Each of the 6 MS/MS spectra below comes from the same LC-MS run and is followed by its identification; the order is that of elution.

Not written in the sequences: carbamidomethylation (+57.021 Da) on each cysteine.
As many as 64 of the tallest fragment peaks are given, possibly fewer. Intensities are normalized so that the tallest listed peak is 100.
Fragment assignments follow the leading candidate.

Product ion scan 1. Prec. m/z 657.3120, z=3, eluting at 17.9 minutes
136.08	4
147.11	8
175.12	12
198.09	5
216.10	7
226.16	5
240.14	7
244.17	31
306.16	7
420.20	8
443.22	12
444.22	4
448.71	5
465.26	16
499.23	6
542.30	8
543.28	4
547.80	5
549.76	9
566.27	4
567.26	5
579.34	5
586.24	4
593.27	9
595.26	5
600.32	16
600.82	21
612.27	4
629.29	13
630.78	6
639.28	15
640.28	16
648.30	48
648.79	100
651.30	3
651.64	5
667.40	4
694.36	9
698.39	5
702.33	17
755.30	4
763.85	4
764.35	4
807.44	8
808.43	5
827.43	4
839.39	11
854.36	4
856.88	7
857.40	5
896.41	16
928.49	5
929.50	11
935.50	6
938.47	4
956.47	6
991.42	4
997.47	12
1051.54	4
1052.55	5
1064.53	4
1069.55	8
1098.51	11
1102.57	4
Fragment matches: 147.11: y1 +K; 579.34: y4 +EFR; 694.36: y5 +D; 807.44: y6 +L; 935.50: y7 +Q; 1064.53: y8 +E; 763.85: y12²⁺; 856.88: y14²⁺ +DA; 444.22: b4; 240.14: b2-H2O; 651.30: precursor-H2O³⁺; 651.64: precursor-NH3³⁺; 764.35: y12²⁺+i
Putative peptide: EKDASSCQEQLDEFRK
Chance of being right: 0.90
Modifications: only the fixed ones; Protein: Microtubule-actin cross-linking factor 1, isoforms 1/2/3/4/5 (MACF1, Q9UPN3); Protein positions: 4319-4334; Stretches of unproven order: E1-K2, D3-A4, S5-Q8, E13-R15

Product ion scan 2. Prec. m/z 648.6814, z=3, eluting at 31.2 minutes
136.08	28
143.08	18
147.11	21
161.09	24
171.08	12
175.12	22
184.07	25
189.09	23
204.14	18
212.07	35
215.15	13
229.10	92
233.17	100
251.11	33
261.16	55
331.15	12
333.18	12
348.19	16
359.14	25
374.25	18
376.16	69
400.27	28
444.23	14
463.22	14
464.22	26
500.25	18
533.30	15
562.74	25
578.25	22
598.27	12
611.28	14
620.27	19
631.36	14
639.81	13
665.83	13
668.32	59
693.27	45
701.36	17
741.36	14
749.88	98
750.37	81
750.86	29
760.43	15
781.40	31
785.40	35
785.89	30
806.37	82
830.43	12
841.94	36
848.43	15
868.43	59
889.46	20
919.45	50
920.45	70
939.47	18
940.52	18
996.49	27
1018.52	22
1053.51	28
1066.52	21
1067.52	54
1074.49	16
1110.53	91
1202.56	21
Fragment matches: 175.12: y1 +R; 400.27: y3 +KP; 830.43: y6 +EWD; 1074.49: y8 +ED; 1202.56: y9 +Q; 665.83: y10²⁺ +K; 749.88: y12²⁺ +PA; 785.40: y13²⁺ +A; 841.94: y14²⁺ +L; 261.16: b2 +FI; 374.25: b3 +L; 464.22: y7-H2O²⁺; 741.36: y12-NH3²⁺; 233.17: a2
Putative peptide: FILAPAKQEDEWDKPR at M+1
Chance of being right: 0.90
Modifications: none; Stretches of unproven order: F1-I2, P5-A6, E9-D10, E11-D13, K14-P15

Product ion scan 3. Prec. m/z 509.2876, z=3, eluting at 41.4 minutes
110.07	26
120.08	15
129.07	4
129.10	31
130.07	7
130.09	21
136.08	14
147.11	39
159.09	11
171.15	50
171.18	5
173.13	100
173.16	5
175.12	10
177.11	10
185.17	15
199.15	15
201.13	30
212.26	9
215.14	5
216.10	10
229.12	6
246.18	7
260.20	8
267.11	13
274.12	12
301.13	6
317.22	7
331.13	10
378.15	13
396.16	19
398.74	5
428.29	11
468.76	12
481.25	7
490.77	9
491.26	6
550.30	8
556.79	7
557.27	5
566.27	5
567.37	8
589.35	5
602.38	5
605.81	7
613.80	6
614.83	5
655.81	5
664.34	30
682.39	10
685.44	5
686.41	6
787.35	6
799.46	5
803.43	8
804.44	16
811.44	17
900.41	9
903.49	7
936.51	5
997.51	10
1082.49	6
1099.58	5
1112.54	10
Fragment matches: 147.11: y1 +K; 260.20: y2 +L; 428.29: y4 +PA; 799.46: y7 +EEL; 936.51: y8 +H; 468.76: y8²⁺; 1099.58: y9 +Y; 550.30: y9²⁺; 614.83: y10²⁺ +E; 664.34: y11²⁺ +V; 199.15: b2 +VV; 129.10: y1-H2O; 130.09: y1-NH3; 605.81: y10-H2O²⁺; 171.15: a2; 396.16: int. HEE; 491.26: int. VVEY; 110.07: imm(H); 136.08: imm(Y)
Putative peptide: VVVEYHEELPALK
Chance of being right: 0.99
Modifications: none; Protein: Nuclear cap-binding protein subunit 3 (NCBP3, Q53F19); Protein positions: 369-381; Stretches of unproven order: E7-L9, P10-A11

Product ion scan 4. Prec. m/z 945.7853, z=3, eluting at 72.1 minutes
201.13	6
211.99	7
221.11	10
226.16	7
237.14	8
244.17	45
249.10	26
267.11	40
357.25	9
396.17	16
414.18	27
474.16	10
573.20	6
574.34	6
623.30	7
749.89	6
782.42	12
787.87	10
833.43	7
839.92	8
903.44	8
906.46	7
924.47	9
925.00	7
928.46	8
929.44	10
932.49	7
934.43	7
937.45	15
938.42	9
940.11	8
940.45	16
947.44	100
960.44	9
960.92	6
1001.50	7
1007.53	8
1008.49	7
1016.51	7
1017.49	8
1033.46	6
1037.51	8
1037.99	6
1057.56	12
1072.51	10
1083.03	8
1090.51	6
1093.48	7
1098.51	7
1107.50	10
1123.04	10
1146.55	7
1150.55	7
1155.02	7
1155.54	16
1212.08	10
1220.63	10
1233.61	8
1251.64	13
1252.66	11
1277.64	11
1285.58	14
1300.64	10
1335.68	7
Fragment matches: 244.17: y2 +PK; 357.25: y3 +L; 1155.02: y18²⁺; 267.11: b2 +EH; 414.18: b3 +F; 1146.55: b9; 226.16: y2-H2O; 249.10: b2-H2O; 396.17: b3-H2O; 623.30: b5-H2O; 1001.50: b8-NH3; 1093.48: b17-NH3²⁺; 940.11: precursor-NH3³⁺; 940.45: precursor-NH3³⁺+i
Putative peptide: EHFINYLTQCHCYHVAEFELPK
Chance of being right: 0.90
Modifications: only the fixed ones; Protein: Immunoglobulin-binding protein 1 (IGBP1, P78318); Protein positions: 107-128; Stretches of unproven order: E1-H2, N5-Q9, C10-E19, P21-K22

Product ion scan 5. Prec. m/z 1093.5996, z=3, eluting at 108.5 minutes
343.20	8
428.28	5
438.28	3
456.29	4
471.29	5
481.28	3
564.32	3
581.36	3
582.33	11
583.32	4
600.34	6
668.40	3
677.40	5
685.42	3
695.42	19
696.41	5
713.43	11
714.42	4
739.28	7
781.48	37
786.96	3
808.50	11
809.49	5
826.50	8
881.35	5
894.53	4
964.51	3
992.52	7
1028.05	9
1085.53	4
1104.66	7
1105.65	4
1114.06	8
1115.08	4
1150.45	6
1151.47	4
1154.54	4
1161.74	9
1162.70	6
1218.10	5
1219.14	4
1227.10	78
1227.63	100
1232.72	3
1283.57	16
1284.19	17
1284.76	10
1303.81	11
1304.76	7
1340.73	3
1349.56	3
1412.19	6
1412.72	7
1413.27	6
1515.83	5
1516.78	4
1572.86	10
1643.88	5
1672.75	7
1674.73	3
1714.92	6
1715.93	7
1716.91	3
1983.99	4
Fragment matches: 471.29: y4; 781.48: y7 +PGR; 581.36: y11²⁺; 1515.83: y15; 1572.86: y16 +G; 786.96: y16²⁺; 992.52: y21²⁺; 1028.05: y22²⁺ +A; 1114.06: y24²⁺ +GD; 1227.10: y26²⁺ +PE; 343.20: b4; 456.29: b5 +L; 600.34: b7 +GS; 826.50: b9 +LI; 1218.10: y26-H2O²⁺; 438.28: b5-H2O; 582.33: b7-H2O; 695.42: b8-H2O; 808.50: b9-H2O
Putative peptide: LTAGLGSLIPEGDAGPDAAGPDAAGPLLPGRPQVK
Chance of being right: 0.90
Modifications: none; Protein: Carboxypeptidase D (CPD, O75976); Protein positions: 99-133; Stretches of unproven order: L1-G4, G6-S7, P10-E11, G12-D13, G15-A19, P21-A24, G25-L28, P29-R31, P32-K35

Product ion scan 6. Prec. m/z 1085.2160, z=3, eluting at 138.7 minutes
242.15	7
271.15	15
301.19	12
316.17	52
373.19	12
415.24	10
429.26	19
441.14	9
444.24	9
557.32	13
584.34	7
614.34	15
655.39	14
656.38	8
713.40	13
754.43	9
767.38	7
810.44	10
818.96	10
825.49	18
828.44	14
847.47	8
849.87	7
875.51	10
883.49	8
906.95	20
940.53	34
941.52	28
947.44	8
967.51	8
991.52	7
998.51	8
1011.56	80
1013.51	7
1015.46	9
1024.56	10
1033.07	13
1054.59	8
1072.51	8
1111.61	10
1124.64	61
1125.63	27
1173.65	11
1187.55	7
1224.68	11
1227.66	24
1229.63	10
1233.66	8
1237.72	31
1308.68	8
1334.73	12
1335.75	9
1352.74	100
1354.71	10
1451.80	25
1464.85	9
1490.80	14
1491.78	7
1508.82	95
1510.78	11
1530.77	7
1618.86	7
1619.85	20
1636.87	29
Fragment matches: 301.19: y3 +PGK; 415.24: y5 +GG; 656.38: y7 +LQ; 883.49: y9 +QV; 998.51: y10 +D; 1111.61: y11 +I; 1224.68: y12 +I; 1352.74: y13 +Q; 1187.55: y22²⁺; 767.38: b8; 1015.46: b19²⁺; 1334.73: y13-H2O; 1335.75: y13-NH3
Putative peptide: LDGVSSHALSDSSTEFMHQIIDQVLQGGPGK
Chance of being right: 0.90
Modifications: none; Protein: Calmin (CLMN, Q96JQ2); Protein positions: 364-394; Stretches of unproven order: L1-A8, S10-H18, Q23-V24, L25-Q26, P29-K31

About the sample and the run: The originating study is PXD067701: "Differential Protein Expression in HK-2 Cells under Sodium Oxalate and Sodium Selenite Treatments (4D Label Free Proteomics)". Derived from Homo sapiens. Human proximal tubular HK-2 cells were exposed to sodium oxalate (with sodium selenite also studied) to investigate oxalate-induced injury and ferroptosis by label-free proteomics. These runs hold untreated HK-2 cells and sodium oxalate-treated cells, three replicates each. Experimental condition: strain: HK-2; material: cells. Protease used: trypsin. Run on Q Exactive, fragmented with HCD.